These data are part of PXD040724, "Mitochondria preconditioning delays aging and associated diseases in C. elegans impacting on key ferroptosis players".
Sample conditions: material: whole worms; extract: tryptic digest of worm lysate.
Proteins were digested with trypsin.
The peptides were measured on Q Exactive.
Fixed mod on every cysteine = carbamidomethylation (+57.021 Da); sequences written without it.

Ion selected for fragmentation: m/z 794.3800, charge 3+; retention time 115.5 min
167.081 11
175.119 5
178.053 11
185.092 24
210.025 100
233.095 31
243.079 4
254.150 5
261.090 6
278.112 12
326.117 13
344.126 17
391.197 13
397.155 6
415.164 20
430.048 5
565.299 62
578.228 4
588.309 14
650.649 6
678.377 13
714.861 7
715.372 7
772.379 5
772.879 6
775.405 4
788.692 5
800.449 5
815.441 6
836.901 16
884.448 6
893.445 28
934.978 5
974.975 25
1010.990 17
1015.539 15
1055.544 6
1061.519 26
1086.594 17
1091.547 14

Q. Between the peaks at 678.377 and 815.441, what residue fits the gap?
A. Difference 137.064, in line with histidine (H) (residue mass 137.059).

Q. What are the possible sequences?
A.
- EMTAYLEDHSIFEHLPASYK (99%)

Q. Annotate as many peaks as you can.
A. 233.095 is a(2), 243.079 is b(2)-H2O, 261.090 is b(2), 344.126 is b(3)-H2O, 415.164 is b(4)-H2O, 565.299 is y(5), 578.228 is b(5)-H2O, 678.377 is y(6), 714.861 is y(12)++, 772.379 is y(13)++, 772.879 is y(13)++ isotope, 788.692 is p-NH3+++, 815.441 is y(7), 836.901 is y(14)++, 884.448 is y(15)-H2O++, 893.445 is y(15)++, 974.975 is y(16)++, 1091.547 is y(9)

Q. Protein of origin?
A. Centromere/kinetochore protein zw10 homolog (czw-1, Q19642), residues 583 to 602.

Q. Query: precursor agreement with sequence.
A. The error is +5.7 ppm relative to the theoretical m/z of 794.3755.

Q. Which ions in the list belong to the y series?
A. y5, y6, y7, y9, y12, y13, y14, y15 and y16.

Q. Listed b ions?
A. b2.